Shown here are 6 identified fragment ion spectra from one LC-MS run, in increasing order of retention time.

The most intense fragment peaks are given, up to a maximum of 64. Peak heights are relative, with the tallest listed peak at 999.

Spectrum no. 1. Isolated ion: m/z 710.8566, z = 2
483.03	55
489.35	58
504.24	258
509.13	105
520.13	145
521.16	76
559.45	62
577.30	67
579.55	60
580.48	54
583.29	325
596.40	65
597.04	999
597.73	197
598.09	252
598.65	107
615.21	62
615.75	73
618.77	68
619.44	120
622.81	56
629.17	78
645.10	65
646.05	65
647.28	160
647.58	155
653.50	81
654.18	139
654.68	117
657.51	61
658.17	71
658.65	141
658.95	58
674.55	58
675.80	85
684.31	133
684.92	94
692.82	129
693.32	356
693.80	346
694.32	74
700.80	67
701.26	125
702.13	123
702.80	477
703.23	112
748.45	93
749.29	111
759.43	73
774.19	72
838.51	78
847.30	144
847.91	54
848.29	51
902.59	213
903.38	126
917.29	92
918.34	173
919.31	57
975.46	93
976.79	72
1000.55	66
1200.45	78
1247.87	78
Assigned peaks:
y4: 504.24
y5 +D: 619.44
y6 +E: 748.45
y7 +V: 847.30
y8 +K: 975.46
y11^2+ +SSS: 618.77
b9: 917.29
precursor-17^2+: 702.80
Assignment: LASSSKVEDNQSR [fairly confident]

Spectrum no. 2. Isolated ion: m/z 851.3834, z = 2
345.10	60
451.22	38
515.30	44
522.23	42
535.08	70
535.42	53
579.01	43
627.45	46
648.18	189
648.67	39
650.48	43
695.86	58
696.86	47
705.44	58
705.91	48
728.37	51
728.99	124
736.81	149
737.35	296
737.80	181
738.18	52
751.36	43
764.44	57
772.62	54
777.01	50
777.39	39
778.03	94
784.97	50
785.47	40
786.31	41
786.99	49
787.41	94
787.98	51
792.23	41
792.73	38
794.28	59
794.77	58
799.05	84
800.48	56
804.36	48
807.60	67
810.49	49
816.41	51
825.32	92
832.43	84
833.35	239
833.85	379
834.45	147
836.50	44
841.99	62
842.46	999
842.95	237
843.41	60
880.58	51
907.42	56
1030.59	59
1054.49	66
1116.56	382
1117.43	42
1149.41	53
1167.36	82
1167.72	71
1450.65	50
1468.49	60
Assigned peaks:
y5: 535.08
y6 +I: 648.18
y7 +E: 777.39
y9^2+ +HD: 515.30
y10 +S: 1116.56
y14^2+: 737.35
y15^2+ +V: 786.99
b10: 1054.49
b11 +I: 1167.36
b14 +GDE: 1468.49
y3-18: 345.10
b8-18: 792.23
b9-18: 907.42
b11-18: 1149.41
y15-18^2+ or b15^2+: 778.03
precursor-18^2+: 842.46
y10 isotope: 1117.43
Assignment: EVNGSVSHDEIGDESK [confident]

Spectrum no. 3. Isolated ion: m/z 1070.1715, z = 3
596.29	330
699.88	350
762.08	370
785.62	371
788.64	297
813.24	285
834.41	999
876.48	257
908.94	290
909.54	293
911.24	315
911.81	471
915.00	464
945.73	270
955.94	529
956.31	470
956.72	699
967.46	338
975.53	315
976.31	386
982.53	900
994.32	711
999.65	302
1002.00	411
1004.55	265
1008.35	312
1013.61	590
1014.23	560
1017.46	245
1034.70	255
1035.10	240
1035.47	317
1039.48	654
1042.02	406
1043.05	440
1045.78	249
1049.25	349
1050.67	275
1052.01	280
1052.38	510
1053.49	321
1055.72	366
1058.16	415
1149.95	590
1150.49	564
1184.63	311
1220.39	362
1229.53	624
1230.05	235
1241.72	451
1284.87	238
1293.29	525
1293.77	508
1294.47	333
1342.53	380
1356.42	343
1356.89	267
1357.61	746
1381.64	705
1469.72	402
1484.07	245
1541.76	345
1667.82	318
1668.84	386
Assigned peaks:
y11: 1184.63
y12 +G: 1241.72
y13 +D: 1356.89
y14 +I: 1469.72
y16 +PT: 1667.82
y16^2+: 834.41
y19^2+ +NQC[Carbamidomethyl]: 1035.47
y22^2+ +GTA: 1150.49
y24^2+ +GT: 1229.53
y25^2+ +K: 1293.29
y26^2+ +V: 1342.53
b9: 967.46
b13: 1381.64
b14 +C[Carbamidomethyl]: 1541.76
b10-18: 1050.67
y16 isotope: 1668.84
Assignment: TYMEVKGTGTANQC[Carbamidomethyl]PTIDGGSETFSFKPGK [fairly confident]

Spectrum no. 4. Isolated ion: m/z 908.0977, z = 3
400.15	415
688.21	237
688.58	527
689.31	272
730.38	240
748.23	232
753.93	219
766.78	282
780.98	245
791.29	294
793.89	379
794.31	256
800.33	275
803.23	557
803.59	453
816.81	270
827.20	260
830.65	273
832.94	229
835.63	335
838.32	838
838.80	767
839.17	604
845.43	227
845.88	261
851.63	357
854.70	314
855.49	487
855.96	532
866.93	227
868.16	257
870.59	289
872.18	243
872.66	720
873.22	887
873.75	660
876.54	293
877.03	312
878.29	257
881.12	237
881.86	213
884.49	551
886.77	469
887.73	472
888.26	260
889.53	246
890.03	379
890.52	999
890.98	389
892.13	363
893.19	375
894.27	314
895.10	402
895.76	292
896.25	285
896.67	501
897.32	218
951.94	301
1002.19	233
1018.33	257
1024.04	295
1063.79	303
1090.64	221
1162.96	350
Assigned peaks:
y4: 400.15
y8: 688.58
y9 +D: 803.59
y17^2+: 816.81
y18^2+ +E: 881.12
b7: 748.23
b13^2+: 689.31
b14^2+ +E: 753.93
b16^2+ +SN: 854.70
b19^2+ +IVD: 1018.33
b7-18: 730.38
b16-18^2+: 845.43
Assignment: SEVDDMALTETGKESNIVDGSGSPGVK [fairly confident]

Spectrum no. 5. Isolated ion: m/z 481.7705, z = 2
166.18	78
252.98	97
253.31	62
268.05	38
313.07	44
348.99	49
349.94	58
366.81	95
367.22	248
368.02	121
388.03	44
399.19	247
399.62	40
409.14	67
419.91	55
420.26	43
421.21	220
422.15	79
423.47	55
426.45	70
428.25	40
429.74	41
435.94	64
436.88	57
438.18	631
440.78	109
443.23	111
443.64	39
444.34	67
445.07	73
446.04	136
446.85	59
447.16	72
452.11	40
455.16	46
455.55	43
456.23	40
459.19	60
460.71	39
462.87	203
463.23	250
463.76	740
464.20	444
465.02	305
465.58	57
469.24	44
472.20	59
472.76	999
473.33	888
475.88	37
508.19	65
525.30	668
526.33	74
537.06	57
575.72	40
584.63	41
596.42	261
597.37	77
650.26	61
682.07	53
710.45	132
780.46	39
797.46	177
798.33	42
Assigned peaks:
y1 +F: 166.18
y2 +S: 252.98
y3 +N: 367.22
y4 +A: 438.18
y6 +LV: 650.26
b5: 525.30
b6 +A: 596.42
b7 +N: 710.45
b8 +S: 797.46
y4-18: 420.26
y4-17: 421.21
b8-17: 780.46
precursor-18^2+: 472.76
y4-17 isotope: 422.15
b5 isotope: 526.33
b6 isotope: 597.37
b8 isotope: 798.33
Assignment: QAILVANSF [confident]

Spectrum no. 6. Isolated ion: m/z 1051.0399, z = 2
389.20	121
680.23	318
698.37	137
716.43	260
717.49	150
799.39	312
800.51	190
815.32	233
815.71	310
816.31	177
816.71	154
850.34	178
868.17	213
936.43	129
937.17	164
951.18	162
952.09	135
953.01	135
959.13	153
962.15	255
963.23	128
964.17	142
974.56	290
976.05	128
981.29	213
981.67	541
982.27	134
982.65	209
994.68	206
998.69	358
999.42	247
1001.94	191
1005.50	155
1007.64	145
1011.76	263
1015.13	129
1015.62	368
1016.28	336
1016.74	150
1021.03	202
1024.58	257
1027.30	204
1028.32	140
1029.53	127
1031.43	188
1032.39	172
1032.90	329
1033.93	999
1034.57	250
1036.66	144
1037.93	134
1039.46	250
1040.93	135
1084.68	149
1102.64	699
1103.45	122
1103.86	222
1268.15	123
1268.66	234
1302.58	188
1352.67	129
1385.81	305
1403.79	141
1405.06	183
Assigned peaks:
y6: 716.43
y9 +SIV: 1015.62
y10 +S: 1102.64
y13 +TSL: 1403.79
b7: 698.37
b8 +T: 799.39
b10 +SL: 999.42
b14: 1385.81
b7-18: 680.23
b13-18: 1268.66
y6 isotope: 717.49
b8 isotope: 800.51
y10 isotope: 1103.45
Assignment: [Gln->pyro-Glu]-QSDPSSLTSLSSIVQQLEAK [fairly confident]

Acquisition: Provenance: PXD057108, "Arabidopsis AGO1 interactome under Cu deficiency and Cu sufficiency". The analysed material came from Arabidopsis thaliana. Seedlings grown 12 days on Cu-sufficient or Cu-deficient plates; TST-AGO1 complexes purified on Strep-Tactin XT; short SDS-PAGE, in-gel trypsin digestion, C18 desalting; nanoLC C18 60 min gradient, Orbitrap Fusion positive DDA Top50 with CID ion-trap MS/MS. Sample details: strain: Col-0; material: seedlings; time: 12 days growth; extract: Strep-Tactin affinity purification of TST-AGO1 complexes. enzyme=trypsin. Peptides were fragmented with CID and the spectra were recorded on Orbitrap Fusion. The fragment scans are low resolution (about ±0.5 m/z).